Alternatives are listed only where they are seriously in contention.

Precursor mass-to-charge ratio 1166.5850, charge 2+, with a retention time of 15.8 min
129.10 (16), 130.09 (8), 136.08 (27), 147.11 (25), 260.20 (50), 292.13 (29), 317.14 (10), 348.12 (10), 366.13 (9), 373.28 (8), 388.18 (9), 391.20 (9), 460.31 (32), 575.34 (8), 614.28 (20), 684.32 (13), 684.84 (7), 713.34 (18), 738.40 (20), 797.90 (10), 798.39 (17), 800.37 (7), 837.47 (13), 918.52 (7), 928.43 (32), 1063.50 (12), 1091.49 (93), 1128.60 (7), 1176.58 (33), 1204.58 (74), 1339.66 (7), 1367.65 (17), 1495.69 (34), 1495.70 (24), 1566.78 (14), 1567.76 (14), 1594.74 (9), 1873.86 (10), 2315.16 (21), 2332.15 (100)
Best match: C[+57.0215]RAPEVSQYIYQVYDSILK
Probability correct: 99%
Modified residues: carbamidomethylation on C1
Calculated mass: 2331.1569 Da
Precursor mass error: -0.6 ppm
Intensity explained: 72%
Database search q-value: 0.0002
Observed mass: 2331.155 Da
What each peak is:
129.10 16 y1-H2O+
130.09 8 y1-NH3+
136.08 27 Imm-Y
147.11 25 y1+
260.20 50 y2+
292.13 29 internal-QY
317.14 10 b2+
348.12 10 internal-YDS-H2O
366.13 9 internal-YDS
373.28 8 y3+
388.18 9 b3+
391.20 9 internal-YQV
460.31 32 y4+
575.34 8 y5+
614.28 20 b5+
684.32 13 b11++
684.84 7 none
713.34 18 b6+
738.40 20 y6+
797.90 10 none
798.39 17 none
800.37 7 b7+
837.47 13 y7+
918.52 7 none
928.43 32 b8+
1063.50 12 a9+
1091.49 93 b9+
1128.60 7 y9+
1176.58 33 a10+
1204.58 74 b10+
1339.66 7 none
1367.65 17 b11+
1495.69 34 none
1495.70 24 b12+
1566.78 14 none
1567.76 14 none
1594.74 9 none
1873.86 10 none
2315.16 21 none
2332.15 100 none

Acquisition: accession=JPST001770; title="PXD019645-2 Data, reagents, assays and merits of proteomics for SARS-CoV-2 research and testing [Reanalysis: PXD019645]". Digestion protease: trypsin. The measurements were made on Orbitrap Fusion Lumos.